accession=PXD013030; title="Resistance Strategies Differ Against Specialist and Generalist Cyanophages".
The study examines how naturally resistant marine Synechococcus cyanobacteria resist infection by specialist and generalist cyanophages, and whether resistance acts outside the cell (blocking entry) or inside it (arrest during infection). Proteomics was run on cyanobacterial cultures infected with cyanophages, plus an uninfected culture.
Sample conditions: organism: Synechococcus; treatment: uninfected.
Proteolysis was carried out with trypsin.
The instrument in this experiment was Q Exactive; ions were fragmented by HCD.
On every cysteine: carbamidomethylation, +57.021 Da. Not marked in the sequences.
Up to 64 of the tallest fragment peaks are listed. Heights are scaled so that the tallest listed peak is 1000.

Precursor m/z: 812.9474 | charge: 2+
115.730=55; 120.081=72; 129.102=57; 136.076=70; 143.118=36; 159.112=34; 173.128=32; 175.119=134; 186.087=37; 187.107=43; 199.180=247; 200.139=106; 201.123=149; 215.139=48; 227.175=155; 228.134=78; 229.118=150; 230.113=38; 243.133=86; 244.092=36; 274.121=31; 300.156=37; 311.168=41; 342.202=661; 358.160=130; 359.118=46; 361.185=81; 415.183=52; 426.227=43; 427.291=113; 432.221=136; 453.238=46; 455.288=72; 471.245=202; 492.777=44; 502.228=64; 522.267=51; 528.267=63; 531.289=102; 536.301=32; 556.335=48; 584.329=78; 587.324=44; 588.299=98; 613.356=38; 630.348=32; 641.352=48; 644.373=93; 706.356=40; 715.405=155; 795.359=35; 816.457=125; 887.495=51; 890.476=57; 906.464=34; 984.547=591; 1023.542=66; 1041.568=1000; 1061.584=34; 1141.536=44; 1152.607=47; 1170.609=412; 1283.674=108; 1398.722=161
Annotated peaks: y1+ +R (175.119), y3+ +GE (361.185), y4+ +A (432.221), y5+ +V (531.289), y6+ +L (644.373), y7+ +A (715.405), y8+ +T (816.457), y9+ +A (887.495), y10+ +P (984.547), y10++ (492.777), y11+ +G (1041.568), y12+ +E (1170.609), y14+ +DL (1398.722), b2+ +LL (227.175), b3+ +D (342.202), b4+ +L (455.288), b5+ +E (584.329), b6+ +G (641.352), y12-H2O+ (1152.607), a2+ (199.180), a4+ (427.291), a5+ (556.335), a6+ (613.356), internal LD-CO (201.123), internal LE-CO (215.139), internal VAG (228.134), internal LD (229.118), internal LE (243.133), internal LEG (300.156), internal DLE (358.160), internal DLEG (415.183), internal LDLE (471.245)
Sequences that fit:
* LLDLEGPATALVAGER (confidence 99%)
Modifications: none
Chemical formula: C71H121N19O24
Theoretical neutral mass: 1623.8832 Da
Mass error: -1.8 ppm
Bond coverage: 13 of 15
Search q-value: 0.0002
Order not fixed by the main ion series: G14-E15